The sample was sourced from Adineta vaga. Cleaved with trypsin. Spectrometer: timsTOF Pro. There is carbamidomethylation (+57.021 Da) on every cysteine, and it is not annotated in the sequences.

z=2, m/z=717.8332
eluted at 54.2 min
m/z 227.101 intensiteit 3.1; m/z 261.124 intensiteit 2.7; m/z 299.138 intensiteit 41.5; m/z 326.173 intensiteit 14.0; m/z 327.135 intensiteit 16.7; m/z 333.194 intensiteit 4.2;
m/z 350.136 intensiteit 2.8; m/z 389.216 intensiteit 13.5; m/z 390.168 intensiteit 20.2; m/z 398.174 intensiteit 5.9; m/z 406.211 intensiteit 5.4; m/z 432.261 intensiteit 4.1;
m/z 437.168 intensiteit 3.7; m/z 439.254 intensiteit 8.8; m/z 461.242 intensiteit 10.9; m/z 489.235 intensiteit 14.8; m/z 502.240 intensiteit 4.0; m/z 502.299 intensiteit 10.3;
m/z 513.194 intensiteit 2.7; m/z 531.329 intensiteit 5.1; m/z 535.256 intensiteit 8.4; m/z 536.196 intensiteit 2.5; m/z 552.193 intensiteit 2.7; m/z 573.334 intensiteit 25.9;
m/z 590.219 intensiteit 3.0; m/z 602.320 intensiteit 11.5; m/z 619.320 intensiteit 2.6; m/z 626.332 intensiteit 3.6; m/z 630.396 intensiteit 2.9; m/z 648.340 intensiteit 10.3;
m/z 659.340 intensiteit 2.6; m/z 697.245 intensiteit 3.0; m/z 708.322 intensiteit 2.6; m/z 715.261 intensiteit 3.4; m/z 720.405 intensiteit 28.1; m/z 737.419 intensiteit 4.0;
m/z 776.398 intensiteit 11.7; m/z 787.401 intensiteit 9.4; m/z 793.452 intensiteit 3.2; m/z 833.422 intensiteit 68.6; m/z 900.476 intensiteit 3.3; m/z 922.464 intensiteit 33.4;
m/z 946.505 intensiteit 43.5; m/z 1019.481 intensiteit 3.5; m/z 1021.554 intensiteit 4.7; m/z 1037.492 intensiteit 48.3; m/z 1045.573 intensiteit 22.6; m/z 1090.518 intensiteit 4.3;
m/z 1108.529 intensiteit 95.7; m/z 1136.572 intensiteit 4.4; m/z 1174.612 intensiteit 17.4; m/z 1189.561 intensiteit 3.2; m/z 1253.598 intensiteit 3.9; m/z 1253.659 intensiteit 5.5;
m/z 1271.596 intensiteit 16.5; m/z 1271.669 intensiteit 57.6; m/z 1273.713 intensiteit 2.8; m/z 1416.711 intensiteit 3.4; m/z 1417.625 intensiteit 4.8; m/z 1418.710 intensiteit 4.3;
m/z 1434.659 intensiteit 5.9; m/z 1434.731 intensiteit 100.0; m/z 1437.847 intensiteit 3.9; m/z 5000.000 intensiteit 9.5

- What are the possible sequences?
  YYADSDFAIVDR
Confidence in the match: 99%

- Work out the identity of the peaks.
  a2: 299.14
b2: 327.14
int YAD: 350.14
y3: 389.22
b3: 398.17
int YADS: 437.17
y4: 502.30
b4: 513.19
y5: 573.33
b6-18: 697.25
b6: 715.26
y6: 720.41
y8: 922.46
y9-18: 1019.48
y9: 1037.49
y10-18: 1090.52
y10: 1108.53
y11: 1271.60
precursor: 1434.66

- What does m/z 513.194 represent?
  The peak at m/z 513.194 is assigned to b4, which represents the first 4 residues (YYAD), charge 1+.

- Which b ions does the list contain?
  b2, b3, b4 and b6.